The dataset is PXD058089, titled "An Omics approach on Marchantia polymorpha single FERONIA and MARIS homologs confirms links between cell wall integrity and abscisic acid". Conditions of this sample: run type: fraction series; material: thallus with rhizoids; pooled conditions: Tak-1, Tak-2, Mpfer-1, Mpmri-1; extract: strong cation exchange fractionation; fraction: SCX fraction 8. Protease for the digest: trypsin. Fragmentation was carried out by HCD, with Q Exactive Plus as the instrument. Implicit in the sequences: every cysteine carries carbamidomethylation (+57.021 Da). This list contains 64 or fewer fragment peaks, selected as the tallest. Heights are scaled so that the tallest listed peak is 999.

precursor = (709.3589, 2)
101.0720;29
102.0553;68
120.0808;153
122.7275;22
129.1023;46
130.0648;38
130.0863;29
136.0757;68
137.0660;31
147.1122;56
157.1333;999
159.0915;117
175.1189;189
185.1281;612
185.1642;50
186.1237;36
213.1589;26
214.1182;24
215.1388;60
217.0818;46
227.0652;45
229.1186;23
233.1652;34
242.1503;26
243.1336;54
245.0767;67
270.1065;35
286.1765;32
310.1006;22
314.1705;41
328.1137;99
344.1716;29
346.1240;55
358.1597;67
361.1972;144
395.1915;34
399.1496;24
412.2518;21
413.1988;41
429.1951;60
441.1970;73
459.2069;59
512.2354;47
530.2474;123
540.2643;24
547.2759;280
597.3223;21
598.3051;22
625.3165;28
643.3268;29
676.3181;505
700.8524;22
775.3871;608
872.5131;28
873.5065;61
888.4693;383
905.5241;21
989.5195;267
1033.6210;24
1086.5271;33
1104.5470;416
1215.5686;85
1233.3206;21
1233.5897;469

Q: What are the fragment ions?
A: 175.12 (y1 +R), 361.20 (y2 +W), 547.28 (y3 +W), 676.32 (y4 +E), 775.39 (y5 +V), 888.47 (y6 +L), 989.52 (y7 +T), 1104.55 (y8 +D), 1233.59 (y9 +E), 185.13 (b2 +AL), 314.17 (b3 +E), 429.20 (b4 +D), 530.25 (b5 +T), 643.33 (b6 +L), 344.17 (y2-NH3), 1086.53 (y8-H2O), 1215.57 (y9-H2O), 512.24 (b5-H2O), 625.32 (b6-H2O), 157.13 (a2), 286.18 (a3), 185.16 (internal-LV-CO), 213.16 (internal-LV), 215.14 (internal-TL), 217.08 (internal-DT), 227.07 (internal-ED-H2O), 229.12 (internal-VE), 243.13 (internal-LE), 245.08 (internal-ED), 328.11 (internal-EDT-H2O), 346.12 (internal-EDT), 358.16 (internal-LED), 459.21 (internal-LEDT), 102.06 (imm E), 159.09 (imm W)

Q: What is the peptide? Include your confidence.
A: ALEDTLVEWWR (very high)

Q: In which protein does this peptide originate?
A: Uncharacterized protein (AXG93_3617s1140, A0A176WE33), residues 340 to 350; it is shared, with other genes numbering 1.

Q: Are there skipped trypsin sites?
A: No.